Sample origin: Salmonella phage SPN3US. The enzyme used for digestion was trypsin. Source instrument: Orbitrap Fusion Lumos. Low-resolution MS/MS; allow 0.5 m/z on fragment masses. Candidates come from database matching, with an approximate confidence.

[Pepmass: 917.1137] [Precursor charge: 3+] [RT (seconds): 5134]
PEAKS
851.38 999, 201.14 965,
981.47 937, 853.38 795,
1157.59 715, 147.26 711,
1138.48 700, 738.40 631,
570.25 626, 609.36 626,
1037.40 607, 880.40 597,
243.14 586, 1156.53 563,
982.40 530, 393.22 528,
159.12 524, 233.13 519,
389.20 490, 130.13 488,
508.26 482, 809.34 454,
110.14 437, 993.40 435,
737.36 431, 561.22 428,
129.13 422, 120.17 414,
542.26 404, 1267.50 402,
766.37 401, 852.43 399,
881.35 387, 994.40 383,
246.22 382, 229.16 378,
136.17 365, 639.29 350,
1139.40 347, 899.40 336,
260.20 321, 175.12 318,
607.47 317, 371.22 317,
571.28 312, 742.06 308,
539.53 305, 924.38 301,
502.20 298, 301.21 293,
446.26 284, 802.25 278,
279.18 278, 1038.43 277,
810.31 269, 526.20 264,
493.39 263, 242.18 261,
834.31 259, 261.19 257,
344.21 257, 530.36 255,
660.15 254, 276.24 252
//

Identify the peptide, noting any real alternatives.
* DIGFHPVGTGPYQLETWNQTDFVK	confident

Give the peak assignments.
{"Imm-H": 110.14, "Imm-F": 120.17, "y1-H2O+": 129.13, "Imm-Y": 136.17, "Imm-W": 159.12, "a2+": 201.14, "b2+": 229.16, "y2+": 246.22, "y3+": 393.22, "y4+": 508.26, "b5+": 570.25, "b5+ isotope": 571.28, "y5+": 609.36, "y6+": 737.36, "b14++": 742.06, "b7+": 766.37, "y7-NH3+": 834.31, "y7+": 851.38, "y7+ isotope": 852.43, "b9+": 924.38, "b10+": 981.47, "b10+ isotope": 982.40, "y8+": 1037.40, "y8+ isotope": 1038.43, "y9+": 1138.48, "y9+ isotope": 1139.40, "y10+": 1267.50}